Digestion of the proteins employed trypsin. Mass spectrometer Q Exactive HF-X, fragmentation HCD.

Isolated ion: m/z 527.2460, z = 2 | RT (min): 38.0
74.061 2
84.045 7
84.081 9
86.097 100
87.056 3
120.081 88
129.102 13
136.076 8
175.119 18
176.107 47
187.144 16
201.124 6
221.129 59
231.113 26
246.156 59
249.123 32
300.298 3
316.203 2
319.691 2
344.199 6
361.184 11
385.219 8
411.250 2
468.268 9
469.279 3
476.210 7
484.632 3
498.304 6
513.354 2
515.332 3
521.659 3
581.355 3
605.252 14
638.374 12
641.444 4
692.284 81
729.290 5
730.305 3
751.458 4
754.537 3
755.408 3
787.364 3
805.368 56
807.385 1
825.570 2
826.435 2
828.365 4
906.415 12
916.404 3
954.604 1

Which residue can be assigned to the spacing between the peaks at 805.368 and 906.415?
A residue mass of 101.048, that of threonine (T), matches the observed gap of 101.047.

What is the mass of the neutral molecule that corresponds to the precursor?
1052.477 Da, i.e. (m/z − 1.00728) × 2.

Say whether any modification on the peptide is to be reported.
No, none.

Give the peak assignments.
- Imm-T, 74.061
- Imm-E-H2O, 84.045
- Imm-L/I, 86.097
- Imm-F, 120.081
- y1, 175.119
- a2, 221.129
- b2-H2O, 231.113
- b2, 249.123
- y3, 361.184
- y7-H2O, 787.364
- y7, 805.368
- y8, 906.415

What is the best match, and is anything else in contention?
1) FTSDLEEGR [probable, 95%]
Apparently also in the isolation window: RLDIQEALKRPIK (3+), giving b3 385.219, b4 498.304, y4 513.354, y5 641.444, b6 755.408, y7 825.570, y8 954.604